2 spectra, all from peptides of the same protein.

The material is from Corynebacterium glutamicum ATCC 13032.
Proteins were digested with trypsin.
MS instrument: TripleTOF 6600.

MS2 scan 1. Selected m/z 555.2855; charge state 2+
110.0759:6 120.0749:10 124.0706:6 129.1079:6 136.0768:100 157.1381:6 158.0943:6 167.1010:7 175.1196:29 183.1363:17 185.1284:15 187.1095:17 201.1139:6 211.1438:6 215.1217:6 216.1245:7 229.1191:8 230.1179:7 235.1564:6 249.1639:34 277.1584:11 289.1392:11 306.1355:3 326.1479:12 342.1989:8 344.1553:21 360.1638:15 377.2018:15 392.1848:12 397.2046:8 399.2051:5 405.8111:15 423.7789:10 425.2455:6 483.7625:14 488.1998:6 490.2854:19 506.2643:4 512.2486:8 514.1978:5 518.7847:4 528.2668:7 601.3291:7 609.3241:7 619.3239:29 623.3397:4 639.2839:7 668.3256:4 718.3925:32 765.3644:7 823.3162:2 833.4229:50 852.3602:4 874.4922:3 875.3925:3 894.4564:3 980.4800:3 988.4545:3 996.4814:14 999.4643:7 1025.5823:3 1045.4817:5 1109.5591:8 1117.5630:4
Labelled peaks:
175.1196 y1
377.2018 y3
490.2854 y4
619.3239 y5
718.3925 y6
833.4229 y7
996.4814 y8
277.1584 b2
392.1848 b3
158.0943 y1-NH3
289.1392 y2-NH3
360.1638 y3-NH3
249.1639 a2
185.1284 internal LA
229.1191 internal VE
136.0768 imm(Y)
Peptide call: LYDVELAMR
Conf.: 99%

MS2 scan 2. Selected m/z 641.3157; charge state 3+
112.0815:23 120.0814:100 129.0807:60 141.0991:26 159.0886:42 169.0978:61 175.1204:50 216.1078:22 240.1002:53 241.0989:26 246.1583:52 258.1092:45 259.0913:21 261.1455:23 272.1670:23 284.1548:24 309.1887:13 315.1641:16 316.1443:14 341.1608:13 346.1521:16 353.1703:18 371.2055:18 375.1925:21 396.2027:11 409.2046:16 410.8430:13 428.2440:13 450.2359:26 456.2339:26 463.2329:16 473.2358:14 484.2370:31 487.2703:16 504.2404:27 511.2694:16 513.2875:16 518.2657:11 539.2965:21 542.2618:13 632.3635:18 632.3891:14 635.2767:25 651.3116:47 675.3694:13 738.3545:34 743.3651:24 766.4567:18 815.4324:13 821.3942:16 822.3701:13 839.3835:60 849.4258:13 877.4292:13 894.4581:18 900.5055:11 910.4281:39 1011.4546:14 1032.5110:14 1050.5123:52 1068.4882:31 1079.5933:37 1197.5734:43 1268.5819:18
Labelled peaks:
175.1204 y1
246.1583 y2
375.1925 y3
504.2404 y4
651.3116 y5
738.3545 y6
839.3835 y7
910.4281 y8
1011.4546 y9
1068.4882 y10
258.1092 b2
821.3942 y7-H2O
822.3701 y7-NH3
1197.5734 y11-H2O
1268.5819 y12-H2O
240.1002 b2-H2O
450.2359 b4-H2O
169.0978 internal PA
259.0913 internal EE
120.0814 imm(F)
Peptide call: EQLPAPAFGTATSFEEAR
Conf.: 99%

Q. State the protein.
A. Carbamoyl phosphate synthase large chain (carB, P58939).

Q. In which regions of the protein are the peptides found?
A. LYDVELAMR (444-452), EQLPAPAFGTATSFEEAR (701-718).

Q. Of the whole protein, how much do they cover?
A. 2% coverage, from 27 of 1113 residues.